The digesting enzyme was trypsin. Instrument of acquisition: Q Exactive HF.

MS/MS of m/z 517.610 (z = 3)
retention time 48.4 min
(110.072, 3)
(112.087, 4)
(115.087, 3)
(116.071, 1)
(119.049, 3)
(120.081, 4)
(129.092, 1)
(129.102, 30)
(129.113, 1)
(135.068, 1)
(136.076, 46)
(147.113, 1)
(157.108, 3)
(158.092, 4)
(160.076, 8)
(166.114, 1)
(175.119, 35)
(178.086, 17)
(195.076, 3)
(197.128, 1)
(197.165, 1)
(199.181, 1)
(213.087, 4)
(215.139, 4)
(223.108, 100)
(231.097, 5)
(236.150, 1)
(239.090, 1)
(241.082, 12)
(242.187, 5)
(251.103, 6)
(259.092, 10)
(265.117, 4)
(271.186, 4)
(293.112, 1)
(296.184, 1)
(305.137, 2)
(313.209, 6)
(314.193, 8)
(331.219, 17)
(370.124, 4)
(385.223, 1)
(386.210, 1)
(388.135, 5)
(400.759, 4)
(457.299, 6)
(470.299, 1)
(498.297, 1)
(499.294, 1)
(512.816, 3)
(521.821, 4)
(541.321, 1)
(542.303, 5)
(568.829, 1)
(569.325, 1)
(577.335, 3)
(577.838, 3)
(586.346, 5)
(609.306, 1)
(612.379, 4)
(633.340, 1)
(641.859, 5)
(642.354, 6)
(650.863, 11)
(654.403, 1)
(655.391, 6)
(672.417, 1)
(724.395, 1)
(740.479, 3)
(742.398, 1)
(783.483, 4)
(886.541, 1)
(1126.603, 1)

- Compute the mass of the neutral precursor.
  With 1.00728 as the proton mass, (m/z − 1.00728) × 3 = 1549.808 Da.

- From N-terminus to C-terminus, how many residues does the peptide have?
  12 amino acid residues.

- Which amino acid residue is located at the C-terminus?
  Arginine (R)

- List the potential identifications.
  SYEEELKLLDRR
ID confidence: 99%

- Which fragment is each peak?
  112.09 -> immonium R-NH3, 129.11 -> immonium R, 136.08 -> immonium Y, 157.11 -> y1-H2O, 158.09 -> y1-NH3, 166.11 -> y2(2+), 175.12 -> y1, 223.11 -> a2, 231.10 -> int. EE-CO, 241.08 -> int. EE-H2O, 242.19 -> int. LK, 251.10 -> b2, 259.09 -> int. EE, 265.12 -> int. YE-CO, 293.11 -> int. YE, 313.21 -> y2-H2O, 314.19 -> y2-NH3, 331.22 -> y2, 370.12 -> int. EEE-H2O, 385.22 -> int. LDR, 388.14 -> int. EEE, 400.76 -> y6(2+), 457.30 -> y7(2+), 470.30 -> int. KLLD, 512.82 -> y8-H2O(2+), 521.82 -> y8(2+), 541.32 -> y4-H2O, 542.30 -> y4-NH3, 577.34 -> y9-H2O(2+), 577.84 -> y9-H2O(2+)+i, 586.35 -> y9(2+), 641.86 -> y10-H2O(2+), 642.35 -> y10-NH3(2+), 650.86 -> y10(2+), 654.40 -> y5-H2O, 655.39 -> y5-NH3, 672.42 -> y5, 783.48 -> y6-NH3